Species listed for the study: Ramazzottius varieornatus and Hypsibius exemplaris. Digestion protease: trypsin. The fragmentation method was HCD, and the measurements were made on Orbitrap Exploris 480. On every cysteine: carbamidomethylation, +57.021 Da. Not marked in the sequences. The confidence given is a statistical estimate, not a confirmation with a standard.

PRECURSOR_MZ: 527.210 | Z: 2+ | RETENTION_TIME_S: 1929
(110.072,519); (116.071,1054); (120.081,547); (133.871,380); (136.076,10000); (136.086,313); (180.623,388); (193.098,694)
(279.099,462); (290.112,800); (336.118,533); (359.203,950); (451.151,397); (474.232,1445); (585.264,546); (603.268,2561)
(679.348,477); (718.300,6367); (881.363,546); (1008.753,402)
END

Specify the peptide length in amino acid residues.
Peptide length = 9 residues.

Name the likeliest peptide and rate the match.
DGYDEDRSP
Match probability: 99%
Other contenders: none close

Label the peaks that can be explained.
116.071 y1, 136.076 immonium Y, 279.099 internal YD, 336.118 b3, 359.203 y3, 451.151 b4, 474.232 y4, 585.264 y5-H2O, 603.268 y5, 718.300 y6, 881.363 y7

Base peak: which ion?
m/z 136.076 is identified as immonium Y, representing the immonium ion of tyrosine.

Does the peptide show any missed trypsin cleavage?
The number of missed sites is 1: after R7.

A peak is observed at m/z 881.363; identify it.
That peak, m/z 881.363, is y7: the last 7 residues (YDEDRSP), charge 1+.